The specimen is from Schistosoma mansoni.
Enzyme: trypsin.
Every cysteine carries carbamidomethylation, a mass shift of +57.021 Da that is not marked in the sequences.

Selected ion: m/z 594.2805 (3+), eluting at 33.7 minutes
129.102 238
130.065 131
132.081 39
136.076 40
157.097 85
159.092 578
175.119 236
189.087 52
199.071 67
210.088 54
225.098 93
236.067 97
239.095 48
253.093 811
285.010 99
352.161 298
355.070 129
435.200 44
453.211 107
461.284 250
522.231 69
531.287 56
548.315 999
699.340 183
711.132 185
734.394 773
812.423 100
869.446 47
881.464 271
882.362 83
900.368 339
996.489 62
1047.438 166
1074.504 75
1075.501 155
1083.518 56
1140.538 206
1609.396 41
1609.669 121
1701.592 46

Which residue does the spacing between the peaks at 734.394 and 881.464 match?
It works out to 147.070, which fits phenylalanine (F) (residue mass 147.068).

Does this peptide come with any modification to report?
No, none.

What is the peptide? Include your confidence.
DHVTSTGSDFWSGTKR (prob. 0.99)

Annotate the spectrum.
175.119 → y1
461.284 → y4
548.315 → y5
734.394 → y6
881.464 → y7
996.489 → y8
1083.518 → y9
1140.538 → y10
253.093 → b2
352.161 → b3
453.211 → b4
900.368 → b9
1047.438 → b10
531.287 → y5-NH3
435.200 → b4-H2O
522.231 → b5-H2O
882.362 → b9-H2O
225.098 → a2
189.087 → internal TS
159.092 → Imm-W

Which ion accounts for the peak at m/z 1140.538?
The peak at m/z 1140.538 is y10: the last 10 residues (GSDFWSGTKR), charge 1+.

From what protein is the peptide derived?
E1 ubiquitin-activating enzyme (A0A3Q0KRK3), residues 732 to 747.

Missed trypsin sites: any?
The number of missed sites is 1: after K15.